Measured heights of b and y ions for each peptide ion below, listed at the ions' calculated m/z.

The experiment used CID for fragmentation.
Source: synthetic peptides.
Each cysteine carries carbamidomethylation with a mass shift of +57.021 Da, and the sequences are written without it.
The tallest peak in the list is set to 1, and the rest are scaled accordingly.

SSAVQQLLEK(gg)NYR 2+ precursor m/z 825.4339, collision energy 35
1. mz 246.108 intensity 0.04 b3
2. mz 338.182 intensity 0.25 y2
3. mz 345.177 intensity 0.10 b4
4. mz 452.225 intensity 0.51 y3
5. mz 468.749 intensity 0.05 y6^2
6. mz 473.235 intensity 0.11 b5
7. mz 525.291 intensity 0.03 y7^2
8. mz 589.320 intensity 0.07 y8^2
9. mz 599.825 intensity 0.07 b10^2
10. mz 601.294 intensity 0.28 b6
11. mz 653.349 intensity 0.24 y9^2
12. mz 656.846 intensity 0.05 b11^2
13. mz 694.363 intensity 1.00 y4
14. mz 702.883 intensity 0.20 y10^2
15. mz 714.378 intensity 0.31 b7
16. mz 738.402 intensity 0.26 y11^2
17. mz 936.490 intensity 0.90 y6
18. mz 956.505 intensity 0.27 b9
19. mz 1049.574 intensity 0.54 y7
20. mz 1177.632 intensity 0.40 y8
21. mz 1198.643 intensity 0.21 b10
22. mz 1305.691 intensity 0.31 y9
23. mz 1312.686 intensity 0.09 b11
24. mz 1404.759 intensity 0.02 y10
25. mz 1475.797 intensity 0.14 y11

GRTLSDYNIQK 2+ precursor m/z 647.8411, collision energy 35
1. mz 214.130 intensity 0.02 b2
2. mz 258.150 intensity 0.15 b5^2
3. mz 275.171 intensity 0.09 y2
4. mz 315.178 intensity 0.01 b3
5. mz 388.255 intensity 0.06 y3
6. mz 390.698 intensity 0.02 y6^2
7. mz 428.262 intensity 0.05 b4
8. mz 454.217 intensity 0.08 b8^2
9. mz 490.756 intensity 0.01 y8^2
10. mz 502.298 intensity 0.08 y4
11. mz 510.759 intensity 0.10 b9^2
12. mz 515.294 intensity 0.06 b5
13. mz 574.788 intensity 0.05 b10^2
14. mz 630.321 intensity 1.00 b6
15. mz 665.362 intensity 0.54 y5
16. mz 780.389 intensity 0.03 y6
17. mz 793.384 intensity 0.10 b7
18. mz 867.421 intensity 0.06 y7
19. mz 907.427 intensity 0.40 b8
20. mz 980.505 intensity 0.05 y8
21. mz 1020.511 intensity 0.53 b9
22. mz 1081.552 intensity 0.06 y9
23. mz 1148.569 intensity 0.31 b10